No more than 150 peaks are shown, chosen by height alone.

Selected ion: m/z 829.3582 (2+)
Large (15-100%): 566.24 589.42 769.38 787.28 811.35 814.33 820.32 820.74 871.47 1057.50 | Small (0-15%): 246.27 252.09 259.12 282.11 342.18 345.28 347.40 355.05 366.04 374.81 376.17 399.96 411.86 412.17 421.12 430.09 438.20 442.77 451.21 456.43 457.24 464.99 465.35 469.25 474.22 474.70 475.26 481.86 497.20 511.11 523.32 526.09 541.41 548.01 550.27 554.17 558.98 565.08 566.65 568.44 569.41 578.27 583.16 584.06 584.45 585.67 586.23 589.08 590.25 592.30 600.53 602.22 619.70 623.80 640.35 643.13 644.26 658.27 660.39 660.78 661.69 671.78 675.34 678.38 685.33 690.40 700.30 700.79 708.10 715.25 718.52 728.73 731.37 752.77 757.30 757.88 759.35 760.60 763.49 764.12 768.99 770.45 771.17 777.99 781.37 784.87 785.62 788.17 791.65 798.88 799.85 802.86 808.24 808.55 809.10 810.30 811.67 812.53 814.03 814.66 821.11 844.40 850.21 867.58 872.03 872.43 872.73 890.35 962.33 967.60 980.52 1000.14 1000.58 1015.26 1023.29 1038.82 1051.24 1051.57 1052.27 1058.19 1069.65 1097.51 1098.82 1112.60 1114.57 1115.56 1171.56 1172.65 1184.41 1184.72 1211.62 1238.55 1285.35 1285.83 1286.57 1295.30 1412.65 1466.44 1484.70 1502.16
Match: SGGGGGGGGGGEGPGADEVAR
Conf.: almost certain
Modifications: none; Calculated monoisotopic mass: 1656.7088 Da; Intensity explained: 40%; Protein match: EML-like second beta-propeller domain-containing protein (AB1Y20_022749, A0AB34JKH3); Residues: 1126-1146; Order not shown by the fragments: S1-G4, P14-G15, A20-R21
Annotated peaks: y9 at 871.47, parent-H2O++ at 820.74, b12 at 787.28, y11 at 1057.50, b12-H2O at 769.38, y5 at 589.42, y8 at 814.33, y13 at 1171.56, y13++ at 586.23, y3 at 345.28, y4 at 474.22, b12-H2O M+1 at 770.45, b19 at 1412.65, y6 at 660.39, b16-H2O at 1051.57, y12 at 1114.57, y10 at 1000.58, b8-H2O at 469.25, y2 at 246.27, b12 M+1 at 788.17, b11-H2O at 640.35, b7-H2O at 412.17, y5 M+1 at 590.25, y13 M+1 at 1172.65, b17 at 1184.41, y12-NH3 at 1097.51, b13 at 844.40, b11 at 658.27, b4 at 259.12

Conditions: The sample was prepared from Prymnesium parvum. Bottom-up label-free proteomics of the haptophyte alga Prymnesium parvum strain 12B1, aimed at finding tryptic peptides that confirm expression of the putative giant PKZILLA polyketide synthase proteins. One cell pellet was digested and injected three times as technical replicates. Recorded for this sample: strain: 12B1; material: lyophilized cell pellet; extract: tryptic peptides (urea/SDS lysate). Digestion of the proteins employed trypsin. Instrument = Orbitrap Fusion; fragmentation = CID. Fragment masses are of low resolution, good to about 0.5 m/z.